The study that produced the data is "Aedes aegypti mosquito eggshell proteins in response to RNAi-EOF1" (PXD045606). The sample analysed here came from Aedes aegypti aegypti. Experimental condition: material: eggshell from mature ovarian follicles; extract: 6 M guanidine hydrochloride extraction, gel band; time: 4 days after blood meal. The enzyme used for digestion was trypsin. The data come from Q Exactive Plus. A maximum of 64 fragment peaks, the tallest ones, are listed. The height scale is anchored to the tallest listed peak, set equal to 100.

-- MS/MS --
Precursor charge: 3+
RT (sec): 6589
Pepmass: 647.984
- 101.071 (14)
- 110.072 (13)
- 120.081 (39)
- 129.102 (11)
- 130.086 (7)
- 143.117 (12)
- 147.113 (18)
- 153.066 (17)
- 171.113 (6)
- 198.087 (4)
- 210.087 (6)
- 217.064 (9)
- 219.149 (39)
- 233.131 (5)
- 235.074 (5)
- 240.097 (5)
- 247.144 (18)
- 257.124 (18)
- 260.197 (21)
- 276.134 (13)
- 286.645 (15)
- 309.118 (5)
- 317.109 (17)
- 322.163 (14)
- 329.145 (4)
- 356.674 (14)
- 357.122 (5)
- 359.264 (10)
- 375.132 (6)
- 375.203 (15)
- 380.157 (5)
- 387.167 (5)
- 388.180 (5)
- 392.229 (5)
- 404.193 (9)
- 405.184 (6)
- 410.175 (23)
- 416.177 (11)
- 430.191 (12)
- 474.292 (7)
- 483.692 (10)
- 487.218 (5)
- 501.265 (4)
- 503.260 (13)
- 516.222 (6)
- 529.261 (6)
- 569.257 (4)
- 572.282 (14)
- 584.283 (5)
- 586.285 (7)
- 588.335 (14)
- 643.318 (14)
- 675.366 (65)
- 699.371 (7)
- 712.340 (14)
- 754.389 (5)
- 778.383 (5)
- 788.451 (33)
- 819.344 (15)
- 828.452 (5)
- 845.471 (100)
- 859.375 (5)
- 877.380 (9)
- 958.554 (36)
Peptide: VFQQC[+57.0215]SSM[+15.9949]LGLSNDVLK (almost certain)
Explained intensity: 68%
Bond coverage: 12 of 16
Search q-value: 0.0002
Species: Aedes aegypti
Precursor neutral mass: 1940.930 Da
Residues the ladder does not order: V1-F2, C5-M8
Peak assignments: 845.471 = y8, 675.366 = y6, 120.081 = F immonium, 219.149 = a2, 958.554 = y9, 788.451 = y7, 260.197 = y2, 147.113 = y1, 257.124 = int QQ, 247.144 = b2, 317.109 = int SND, 819.344 = b7-H2O, 375.203 = b3, 101.071 = Q immonium, 588.335 = y5, 276.134 = int FQ, 503.260 = b4, 143.117 = int LG-CO, 430.191 = int LSND, 416.177 = int SNDV, 129.102 = y1-H2O, 359.264 = y3, 217.064 = int SM[+15.9949]-H2O, 404.193 = int FQQ, 474.292 = y4, 130.086 = y1-NH3, 171.113 = int LG, 235.074 = int SM[+15.9949], 828.452 = y8-NH3, 329.145 = int NDV